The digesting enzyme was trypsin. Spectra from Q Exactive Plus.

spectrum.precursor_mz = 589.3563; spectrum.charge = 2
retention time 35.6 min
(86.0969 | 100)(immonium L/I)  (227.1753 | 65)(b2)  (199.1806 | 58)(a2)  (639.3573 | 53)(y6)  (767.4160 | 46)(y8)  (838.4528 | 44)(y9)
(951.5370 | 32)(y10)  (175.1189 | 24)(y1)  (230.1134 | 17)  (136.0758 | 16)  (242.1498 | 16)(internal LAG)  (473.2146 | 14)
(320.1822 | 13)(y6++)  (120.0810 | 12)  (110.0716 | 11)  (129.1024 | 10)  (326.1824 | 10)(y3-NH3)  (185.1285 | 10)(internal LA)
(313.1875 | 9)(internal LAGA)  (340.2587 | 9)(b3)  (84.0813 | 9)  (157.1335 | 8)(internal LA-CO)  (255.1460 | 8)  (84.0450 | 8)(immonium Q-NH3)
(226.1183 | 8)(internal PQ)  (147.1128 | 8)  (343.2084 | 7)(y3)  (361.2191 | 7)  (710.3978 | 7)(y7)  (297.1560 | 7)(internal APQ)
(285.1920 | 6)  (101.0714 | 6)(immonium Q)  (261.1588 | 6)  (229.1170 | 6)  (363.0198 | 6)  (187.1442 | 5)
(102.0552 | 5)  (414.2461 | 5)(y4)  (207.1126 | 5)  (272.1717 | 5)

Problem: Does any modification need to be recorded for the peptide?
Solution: Nope.

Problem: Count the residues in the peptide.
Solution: It has 12 residues.

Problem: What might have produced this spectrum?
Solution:
1) LLLAGAPQAPAR [secure]